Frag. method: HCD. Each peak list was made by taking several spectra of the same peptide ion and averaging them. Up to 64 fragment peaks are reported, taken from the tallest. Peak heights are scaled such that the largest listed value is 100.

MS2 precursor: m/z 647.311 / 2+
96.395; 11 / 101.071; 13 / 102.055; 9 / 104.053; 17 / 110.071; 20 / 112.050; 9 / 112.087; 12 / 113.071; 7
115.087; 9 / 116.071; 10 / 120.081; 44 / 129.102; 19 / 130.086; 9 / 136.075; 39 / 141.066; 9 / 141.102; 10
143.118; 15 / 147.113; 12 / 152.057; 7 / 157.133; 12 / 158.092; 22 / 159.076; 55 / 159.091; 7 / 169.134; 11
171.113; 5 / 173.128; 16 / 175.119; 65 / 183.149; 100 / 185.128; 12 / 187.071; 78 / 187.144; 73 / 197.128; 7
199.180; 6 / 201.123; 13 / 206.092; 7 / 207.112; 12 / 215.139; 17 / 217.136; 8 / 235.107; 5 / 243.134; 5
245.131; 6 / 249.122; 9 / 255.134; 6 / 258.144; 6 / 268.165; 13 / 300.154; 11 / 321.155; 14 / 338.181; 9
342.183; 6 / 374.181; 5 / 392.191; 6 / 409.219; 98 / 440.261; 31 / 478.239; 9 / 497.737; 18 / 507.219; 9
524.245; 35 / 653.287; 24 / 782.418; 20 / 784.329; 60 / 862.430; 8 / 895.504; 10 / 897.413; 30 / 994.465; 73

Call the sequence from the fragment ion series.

For precursor m/z 647.311 and charge 2+: neutral mass 1292.607 Da.

y ions read from the C-terminal end; the starting point is water plus a proton (19.018):
y1 175.119: +156.101 = R
y2 338.181: +163.062 = Y
y3 409.219: +71.038 = A
y4 524.245: +115.026 = a mass that would fit D
y5 653.287: +129.042 = E
y6 784.329: +131.042 = M
y7 897.413: +113.084 = L/I
y8 994.465: +97.052 = P
From the last y ion to the intact peptide (MH+): 299.15 = possibly L/I + W

b series, N-terminal residue first, counted from a proton (1.007):
b(n) 187.071: +186.064 = possibly W, or A + D, or E + G
b(n) 300.154: +113.083 = L/I

From these steps alone: <186.064>LPLME<115.026>AYR. Leu and Ile weigh the same, so both are written L.

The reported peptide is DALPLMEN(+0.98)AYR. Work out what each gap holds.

186.064 Da is DA, whose residues add up to 186.064.
115.026 Da is N(+0.98), whose residues add up to 115.027.
Whole peptide: calculated 1292.607 Da, measured 1292.607.

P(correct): 99%
Peak labels: [(102.055, "Imm-E"), (104.053, "Imm-M"), (112.087, "Imm-R-NH3"), (136.075, "Imm-Y"), (157.133, "int(AL-CO)"), (158.092, "y1-NH3"), (159.076, "a2"), (175.119, "y1"), (185.128, "int(AL)"), (187.071, "b2"), (207.112, "int(AY-CO)"), (217.136, "int(LM-CO)"), (235.107, "int(AY)"), (245.131, "int(LM)"), (300.154, "b3"), (321.155, "y2-NH3"), (338.181, "y2"), (342.183, "int(PLM)"), (374.181, "int(LME)"), (392.191, "y3-NH3"), (409.219, "y3"), (497.737, "y8^2"), (507.219, "y4-NH3"), (524.245, "y4"), (653.287, "y5"), (784.329, "y6"), (897.413, "y7"), (994.465, "y8")]